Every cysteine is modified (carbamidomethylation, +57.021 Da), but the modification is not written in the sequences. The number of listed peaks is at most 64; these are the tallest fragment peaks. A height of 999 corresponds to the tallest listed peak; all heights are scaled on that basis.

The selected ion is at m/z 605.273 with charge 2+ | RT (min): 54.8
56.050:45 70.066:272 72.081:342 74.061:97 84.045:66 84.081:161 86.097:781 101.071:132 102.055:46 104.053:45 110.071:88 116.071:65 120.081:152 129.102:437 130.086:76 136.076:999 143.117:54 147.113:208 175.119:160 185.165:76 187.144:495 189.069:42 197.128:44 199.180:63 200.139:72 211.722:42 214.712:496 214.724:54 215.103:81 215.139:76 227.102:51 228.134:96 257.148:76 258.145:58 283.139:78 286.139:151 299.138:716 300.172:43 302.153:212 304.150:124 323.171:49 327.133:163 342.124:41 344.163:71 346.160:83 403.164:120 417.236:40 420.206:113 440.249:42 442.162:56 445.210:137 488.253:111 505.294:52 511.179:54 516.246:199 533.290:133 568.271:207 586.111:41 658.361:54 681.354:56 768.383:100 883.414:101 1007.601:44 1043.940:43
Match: YYDSIYTER
Match confidence: 99%
Mods: none; Calculated monoisotopic mass: 1208.5350 Da; Explained intensity: 38%; Bonds covered: 5 of 8; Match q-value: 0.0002; Protein: Dipeptidyl aminopeptidase (CNAG_06416, J9W104); Protein positions: 769-777; Organism: Cryptococcus neoformans; Observed mass: 1208.531 Da
Peaks accounted for:
ion	m/z
y1	175.119
y4	568.271
y5	681.354
y6	768.383
y7	883.414
b2	327.133
b3	442.162
b4-H2O	511.179
a2	299.138
imm T	74.061
imm E-H2O	84.045
imm L/I	86.097
imm E	102.055
imm Y	136.076

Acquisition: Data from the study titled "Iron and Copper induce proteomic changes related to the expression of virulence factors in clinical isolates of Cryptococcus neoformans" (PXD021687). Sample: Cryptococcus neoformans VNI. The sample: strain: clinical isolate 2807 (VNI); material: cytoplasmic protein extract of yeast cells; medium: minimal medium. The protein sample was treated with trypsin for digestion. These spectra were measured on Q Exactive HF.